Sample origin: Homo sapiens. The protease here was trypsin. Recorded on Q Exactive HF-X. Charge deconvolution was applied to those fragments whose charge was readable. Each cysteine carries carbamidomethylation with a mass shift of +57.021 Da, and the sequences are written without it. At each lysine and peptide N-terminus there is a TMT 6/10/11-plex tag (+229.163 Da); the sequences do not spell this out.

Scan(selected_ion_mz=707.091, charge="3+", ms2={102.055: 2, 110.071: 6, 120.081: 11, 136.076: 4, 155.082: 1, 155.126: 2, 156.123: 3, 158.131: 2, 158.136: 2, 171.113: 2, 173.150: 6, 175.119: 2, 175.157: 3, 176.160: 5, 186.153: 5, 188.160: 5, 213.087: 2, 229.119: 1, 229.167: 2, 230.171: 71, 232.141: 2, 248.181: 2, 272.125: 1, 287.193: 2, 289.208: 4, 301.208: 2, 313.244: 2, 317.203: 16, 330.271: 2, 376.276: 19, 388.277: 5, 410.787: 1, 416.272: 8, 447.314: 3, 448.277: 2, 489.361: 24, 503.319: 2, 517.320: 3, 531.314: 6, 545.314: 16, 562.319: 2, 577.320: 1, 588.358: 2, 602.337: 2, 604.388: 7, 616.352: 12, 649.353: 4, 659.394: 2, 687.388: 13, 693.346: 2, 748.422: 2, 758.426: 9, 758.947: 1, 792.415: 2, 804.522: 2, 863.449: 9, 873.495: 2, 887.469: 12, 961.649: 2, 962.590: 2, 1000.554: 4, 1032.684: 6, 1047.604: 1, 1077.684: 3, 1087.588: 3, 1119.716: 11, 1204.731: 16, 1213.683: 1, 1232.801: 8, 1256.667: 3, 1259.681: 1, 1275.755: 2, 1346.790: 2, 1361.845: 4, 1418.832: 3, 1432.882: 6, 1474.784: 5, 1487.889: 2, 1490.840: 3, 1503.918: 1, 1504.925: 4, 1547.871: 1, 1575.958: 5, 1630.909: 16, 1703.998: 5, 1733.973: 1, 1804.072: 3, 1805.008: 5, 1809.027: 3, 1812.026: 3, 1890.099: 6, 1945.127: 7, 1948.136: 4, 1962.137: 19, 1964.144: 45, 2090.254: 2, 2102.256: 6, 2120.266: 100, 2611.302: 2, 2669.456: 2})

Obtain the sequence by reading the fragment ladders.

Taking the precursor at m/z 707.091 with its charge of 3+, we get a neutral mass of 2118.251 Da.

Here is the y series, read from the C-terminus and starting from water plus a proton (19.018):
y1 376.276: +357.258 = K(+229.16)
y2 489.361: +113.085 = L/I
y3 604.388: +115.027 = D
y4 961.649: +357.261 = K(+229.16)
y5 1032.684: +71.035 = A
y6 1119.716: +87.032 = S
y7 1232.801: +113.085 = L/I
y8 1361.845: +129.044 = E
y9 1432.882: +71.037 = A
y10 1503.918: +71.036 = A
y12 1703.998: +200.080 = a gap consistent with A + E
Beyond the last y ion, up to the whole peptide (MH+): 415.26 = a gap consistent with W, or S + V, after taking off the terminal +229.16

From a start of one proton (1.007), the b ions read from the N-terminal end:
b1 317.203: +316.196 = S with the terminal +229.16
b2 416.272: +99.069 = V
b3 545.314: +129.042 = E
b4 616.352: +71.038 = A
b5 687.388: +71.036 = A
b6 758.426: +71.038 = A
b7 887.469: +129.043 = E
b8 1000.554: +113.085 = L/I
b9 1087.588: +87.034 = S
b? 1630.909: +543.321 = a gap consistent with K(+229.16) + W
Remainder from the last b ion to MH+ minus water: 470.34 = a gap consistent with K(+229.16) + L/I

With a calculated mass of 2118.250 Da, SVEAAAELSAKDLK is the matched peptide. The steps do not tell L from I, so the letters chosen there are not shown by the ladders.

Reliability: very strong, 99%
Peak labels: 102.06 immonium E | 230.17 whole tag | 272.13 EAA internal | 289.21 a1 | 317.20 b1 | 376.28 y1 | 388.28 a2 | 416.27 b2 | 489.36 y2 | 517.32 a3 | 545.31 b3 | 588.36 a4 | 604.39 y3 | 616.35 b4 | 659.39 a5 | 687.39 b5 | 758.43 b6 | 887.47 b7 | 961.65 y4 | 1000.55 b8 | 1032.68 y5 | 1087.59 b9 | 1119.72 y6 | 1232.80 y7 | 1361.85 y8 | 1432.88 y9 | 1503.92 y10 | 1630.91 b12 | 1704.00 y12